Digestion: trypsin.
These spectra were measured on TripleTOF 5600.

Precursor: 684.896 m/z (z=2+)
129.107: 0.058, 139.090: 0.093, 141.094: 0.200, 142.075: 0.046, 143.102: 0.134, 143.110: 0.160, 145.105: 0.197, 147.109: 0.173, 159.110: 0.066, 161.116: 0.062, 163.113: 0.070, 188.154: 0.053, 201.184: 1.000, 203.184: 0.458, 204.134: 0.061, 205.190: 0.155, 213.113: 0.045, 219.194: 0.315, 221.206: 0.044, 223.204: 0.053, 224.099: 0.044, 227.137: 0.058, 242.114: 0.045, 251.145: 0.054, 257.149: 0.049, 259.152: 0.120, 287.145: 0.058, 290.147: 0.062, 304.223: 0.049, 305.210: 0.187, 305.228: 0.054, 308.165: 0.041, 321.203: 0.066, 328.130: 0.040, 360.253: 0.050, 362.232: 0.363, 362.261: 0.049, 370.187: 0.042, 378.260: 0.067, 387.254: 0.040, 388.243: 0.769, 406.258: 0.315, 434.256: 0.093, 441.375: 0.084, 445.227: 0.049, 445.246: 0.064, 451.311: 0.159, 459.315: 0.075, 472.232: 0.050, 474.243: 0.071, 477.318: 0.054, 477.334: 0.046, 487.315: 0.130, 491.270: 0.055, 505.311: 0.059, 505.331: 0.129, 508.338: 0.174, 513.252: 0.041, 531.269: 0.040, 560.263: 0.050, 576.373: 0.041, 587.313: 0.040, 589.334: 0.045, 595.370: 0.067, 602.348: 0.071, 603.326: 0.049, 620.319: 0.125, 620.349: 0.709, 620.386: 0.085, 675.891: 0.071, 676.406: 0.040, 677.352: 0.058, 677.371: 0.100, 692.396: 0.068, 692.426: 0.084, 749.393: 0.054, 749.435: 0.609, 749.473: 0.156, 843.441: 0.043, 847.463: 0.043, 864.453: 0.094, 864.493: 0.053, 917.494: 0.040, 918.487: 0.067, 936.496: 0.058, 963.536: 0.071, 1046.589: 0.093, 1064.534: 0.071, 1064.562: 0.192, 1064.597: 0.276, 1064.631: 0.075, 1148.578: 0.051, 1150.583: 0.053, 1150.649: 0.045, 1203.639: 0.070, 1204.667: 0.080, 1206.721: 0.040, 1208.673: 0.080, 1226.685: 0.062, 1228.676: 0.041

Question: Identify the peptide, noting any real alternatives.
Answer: [+304.2054]-TVDGPSGK[+304.2054]
Estimated confidence: 0.99

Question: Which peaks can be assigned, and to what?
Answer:
451.311 → y1
508.338 → y2
595.370 → y3
692.426 → y4
749.435 → y5
864.453 → y6
963.536 → y7
406.258 → b1
505.331 → b2
620.349 → b3
677.371 → b4
918.487 → b7
487.315 → b2-H2O
602.348 → b3-H2O
843.441 → b6-H2O
378.260 → a1
477.334 → a2
675.891 → parent-H2O++
242.114 → internal GPS
305.210 → cleaved tag

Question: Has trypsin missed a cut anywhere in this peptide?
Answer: No missed sites.

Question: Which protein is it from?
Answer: Glyceraldehyde-3-phosphate dehydrogenase (Gapdh, P04797), residues 185 to 192 (not unique: other genes encoding it, 14).